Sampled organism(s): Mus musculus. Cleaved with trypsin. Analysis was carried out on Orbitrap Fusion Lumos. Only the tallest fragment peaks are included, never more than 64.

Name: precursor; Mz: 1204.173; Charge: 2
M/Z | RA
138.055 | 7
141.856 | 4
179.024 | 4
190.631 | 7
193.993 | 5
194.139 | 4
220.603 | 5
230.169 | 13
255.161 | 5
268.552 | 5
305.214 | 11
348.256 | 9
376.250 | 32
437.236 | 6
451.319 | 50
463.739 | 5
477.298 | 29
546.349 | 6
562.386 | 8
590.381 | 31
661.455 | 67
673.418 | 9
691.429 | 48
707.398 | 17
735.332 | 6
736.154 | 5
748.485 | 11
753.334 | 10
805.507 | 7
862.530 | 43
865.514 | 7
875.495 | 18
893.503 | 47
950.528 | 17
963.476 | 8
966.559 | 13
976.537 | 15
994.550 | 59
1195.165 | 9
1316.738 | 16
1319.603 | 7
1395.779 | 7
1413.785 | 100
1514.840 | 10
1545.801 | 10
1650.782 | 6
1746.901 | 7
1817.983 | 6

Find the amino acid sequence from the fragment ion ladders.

The 2+ precursor ion, m/z 1204.173, has neutral mass 2406.331 Da.

y ions read from the C-terminal end; the starting point is water plus a proton (19.018):
y1 451.319: +432.301 = K(+304.21)
y3 661.455: +210.136 = a mass that would fit L/I + P
y4 748.485: +87.030 = S
y5 805.507: +57.022 = G
y6 862.530: +57.023 = G
y ion 1316.738: +454.208 = an unassigned stretch
y ion 1413.785: +97.047 = P
y ion 1514.840: +101.055 = T
Last y ion to MH+: 892.50 = an unassigned stretch

b ions in order from the N-terminus, measured from a proton (1.007):
b1 376.250: +375.243 = A with the terminal +304.21
b2 477.298: +101.048 = T
b3 590.381: +113.083 = L/I
b4 691.429: +101.048 = T
b ion 893.503: +202.074 = a mass that would fit A + M, or C + V, or D + S
b ion 994.550: +101.047 = T
b ion 1545.801: +551.251 = an unassigned stretch

From these steps alone: [+304.2071]-ATLT[202.074]TP[454.208]GGS[210.136]K[+304.2071]. Any L could be I.

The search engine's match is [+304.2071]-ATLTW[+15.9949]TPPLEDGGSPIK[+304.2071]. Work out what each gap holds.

W[+15.9949] weighs 202.074, for the gap of 202.074.
PLED weighs 454.206, for the gap of 454.208.
PI weighs 210.137, for the gap of 210.136.
The peptide's calculated mass is 2406.329 Da.

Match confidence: 90%
What each peak is: 305.214: tag ion, 348.256: a1, 376.250: b1, 437.236: PPLE internal, 451.319: y1, 477.298: b2, 562.386: a3, 590.381: b3, 661.455: y3, 673.418: b4-H2O, 691.429: b4, 707.398: y11++, 748.485: y4, 805.507: y5, 862.530: y6, 865.514: a5, 875.495: b5-H2O, 893.503: b5, 966.559: a6, 976.537: b6-H2O, 994.550: b6, 1195.165: prec-H2O++, 1316.738: y10, 1395.779: y11-H2O, 1413.785: y11, 1514.840: y12, 1545.801: b11